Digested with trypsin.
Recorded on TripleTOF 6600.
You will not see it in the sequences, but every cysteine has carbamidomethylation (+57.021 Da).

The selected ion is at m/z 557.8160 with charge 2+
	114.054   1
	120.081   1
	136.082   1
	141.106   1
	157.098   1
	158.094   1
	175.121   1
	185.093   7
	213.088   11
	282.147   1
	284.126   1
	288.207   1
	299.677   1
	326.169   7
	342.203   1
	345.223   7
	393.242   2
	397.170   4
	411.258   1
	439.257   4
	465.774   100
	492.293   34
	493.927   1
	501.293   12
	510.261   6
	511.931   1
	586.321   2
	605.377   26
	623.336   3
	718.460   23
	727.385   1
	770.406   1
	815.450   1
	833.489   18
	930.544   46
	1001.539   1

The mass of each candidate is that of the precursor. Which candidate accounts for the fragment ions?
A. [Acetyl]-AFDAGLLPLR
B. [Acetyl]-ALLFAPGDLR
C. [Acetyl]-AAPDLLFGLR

C, namely [Acetyl]-AAPDLLFGLR.

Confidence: almost certain, 99%
Interpreted peaks: 465.77 -> y8++; 930.54 -> y8; 492.29 -> y4; 605.38 -> y5; 718.46 -> y6; 833.49 -> y7; 501.29 -> y9++; 213.09 -> PD internal; 326.17 -> PDL internal; 185.09 -> b2; 345.22 -> y3; 510.26 -> b5; 439.26 -> PDLL internal; 397.17 -> b4; 623.34 -> b6; 586.32 -> PDLLF internal; 114.05 -> b1; 157.10 -> a2; 158.09 -> y1-NH3; 175.12 -> y1; 284.13 -> APD internal; 342.20 -> DLL internal; 770.41 -> b7; 288.21 -> y2; 120.08 -> immonium F; 282.15 -> b3